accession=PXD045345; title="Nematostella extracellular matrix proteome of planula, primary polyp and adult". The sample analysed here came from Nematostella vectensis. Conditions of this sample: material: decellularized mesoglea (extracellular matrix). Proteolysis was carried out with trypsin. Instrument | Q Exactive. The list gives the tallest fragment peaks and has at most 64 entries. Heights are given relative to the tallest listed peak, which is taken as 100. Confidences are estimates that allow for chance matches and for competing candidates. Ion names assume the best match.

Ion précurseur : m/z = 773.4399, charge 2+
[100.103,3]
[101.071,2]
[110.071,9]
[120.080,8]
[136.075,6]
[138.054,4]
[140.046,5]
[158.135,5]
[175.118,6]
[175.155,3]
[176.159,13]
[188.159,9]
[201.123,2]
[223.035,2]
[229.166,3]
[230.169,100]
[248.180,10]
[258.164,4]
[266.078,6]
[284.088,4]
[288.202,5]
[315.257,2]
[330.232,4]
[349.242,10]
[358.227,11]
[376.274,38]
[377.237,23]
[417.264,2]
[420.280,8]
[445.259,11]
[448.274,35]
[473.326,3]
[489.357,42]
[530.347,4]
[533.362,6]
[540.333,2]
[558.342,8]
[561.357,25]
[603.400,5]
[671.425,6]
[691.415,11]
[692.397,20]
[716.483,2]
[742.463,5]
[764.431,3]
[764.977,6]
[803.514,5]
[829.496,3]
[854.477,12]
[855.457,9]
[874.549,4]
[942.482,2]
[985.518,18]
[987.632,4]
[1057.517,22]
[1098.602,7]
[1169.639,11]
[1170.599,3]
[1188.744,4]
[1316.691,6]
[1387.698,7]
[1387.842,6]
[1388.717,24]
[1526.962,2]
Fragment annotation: 376.27 y1 +K[+229.1629], 489.36 y2 +L, 691.42 y4 +SD, 854.48 y5 +Y, 985.52 y6 +M, 1098.60 y7 +I, 1169.64 y8 +A, 377.24 b1 +[+229.1629]-F, 448.27 b2 +A, 561.36 b3 +I, 692.40 b4 +M, 855.46 b5 +Y, 942.48 b6 +S, 1057.52 b7 +D, 1170.60 b8 +L, 349.24 a1, 420.28 a2, 533.36 a3, 764.43 parent-H2O(2+), 120.08 immonium F, 136.08 immonium Y, 230.17 tag ion
Putative IDs:
* [+229.1629]-FAIMYSDLK[+229.1629] - firm
Elemental formula: C67[13C]8H118N12[15N]2O18S; Monoisotopic mass: 1544.8678 Da; Explained intensity: 64%; Backbone bonds with an ion: 8 of 8; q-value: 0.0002; Species: Nematostella vectensis; Neutral mass: 1544.865 Da; Order not shown by the fragments: none